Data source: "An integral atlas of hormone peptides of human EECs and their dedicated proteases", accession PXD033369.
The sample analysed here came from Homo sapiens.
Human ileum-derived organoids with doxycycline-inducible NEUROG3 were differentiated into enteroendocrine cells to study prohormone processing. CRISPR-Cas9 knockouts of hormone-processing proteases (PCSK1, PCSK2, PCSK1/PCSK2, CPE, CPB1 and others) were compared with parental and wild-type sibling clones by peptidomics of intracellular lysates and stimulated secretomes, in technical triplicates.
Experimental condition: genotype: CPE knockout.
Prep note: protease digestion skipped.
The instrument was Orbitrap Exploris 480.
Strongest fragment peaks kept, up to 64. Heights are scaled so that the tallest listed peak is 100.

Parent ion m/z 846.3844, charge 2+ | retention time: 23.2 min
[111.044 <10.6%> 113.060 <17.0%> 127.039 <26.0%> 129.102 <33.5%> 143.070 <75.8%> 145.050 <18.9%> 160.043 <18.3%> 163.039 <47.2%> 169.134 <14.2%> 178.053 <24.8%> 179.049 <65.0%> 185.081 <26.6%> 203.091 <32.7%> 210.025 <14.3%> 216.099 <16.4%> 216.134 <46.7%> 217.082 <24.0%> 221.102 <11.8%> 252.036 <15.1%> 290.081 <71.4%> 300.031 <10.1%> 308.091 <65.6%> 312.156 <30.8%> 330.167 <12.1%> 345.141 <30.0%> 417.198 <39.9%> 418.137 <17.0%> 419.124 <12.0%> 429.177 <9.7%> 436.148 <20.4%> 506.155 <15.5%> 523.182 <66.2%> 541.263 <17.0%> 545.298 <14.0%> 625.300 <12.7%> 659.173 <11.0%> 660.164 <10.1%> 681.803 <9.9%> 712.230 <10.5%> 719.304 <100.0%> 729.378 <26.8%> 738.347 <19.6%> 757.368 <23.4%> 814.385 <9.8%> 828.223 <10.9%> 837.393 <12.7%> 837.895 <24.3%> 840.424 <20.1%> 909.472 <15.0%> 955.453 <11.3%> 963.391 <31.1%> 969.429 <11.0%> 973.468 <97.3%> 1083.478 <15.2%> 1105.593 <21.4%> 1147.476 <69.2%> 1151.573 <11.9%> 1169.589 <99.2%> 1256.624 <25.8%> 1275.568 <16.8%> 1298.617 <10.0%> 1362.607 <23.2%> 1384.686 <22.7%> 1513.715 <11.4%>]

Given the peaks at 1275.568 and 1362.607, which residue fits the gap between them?
The residue mass of serine (S) is 87.032, which matches the gap of 87.039.

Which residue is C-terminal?
Cysteine, symbol C.

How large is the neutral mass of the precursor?
1690.754 Da, which is the difference m/z − 1.00728 multiplied by 2.

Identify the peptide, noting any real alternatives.
DTLSKPSPM(ox)PVSQEC(cam)
Reliability: very strong, 98%

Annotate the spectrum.
179.049 is y1, 308.091 is y2, 436.148 is y3, 523.182 is y4, 719.304 is y6, 963.391 is y8, 1147.476 is y10, 1275.568 is y11, 1362.607 is y12, 681.803 is y12++, 738.347 is y13++, 217.082 is b2, 330.167 is b3, 417.198 is b4, 545.298 is b5, 729.378 is b7, 973.468 is b9, 1169.589 is b11, 1256.624 is b12, 1384.686 is b13, 1513.715 is b14, 757.368 is b14++, 290.081 is y2-H2O, 418.137 is y3-H2O, 419.124 is y3-NH3, 506.155 is y4-NH3, 1083.478 is y10-CH4SO, 312.156 is b3-H2O, 909.472 is b9-CH4SO, 955.453 is b9-H2O, 1105.593 is b11-CH4SO, 1151.573 is b11-H2O, 814.385 is precursor-CH4SO++, 216.099 is SQ internal, 216.134 is SK internal, 345.141 is SQE internal, 429.177 is PSPM(ox) internal, 541.263 is PVSQE internal, 625.300 is PSPM(ox)PV internal

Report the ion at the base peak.
At m/z 719.304: y6, corresponding to the last 6 residues (PVSQEC), charge 1+.

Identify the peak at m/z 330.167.
The peak at m/z 330.167 is b3: the first 3 residues (DTL), charge 1+.

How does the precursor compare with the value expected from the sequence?
Theoretical m/z 846.3844; mass error 0.0 ppm.

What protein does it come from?
Chromogranin-A (CHGA, P10645), residues 42 to 56.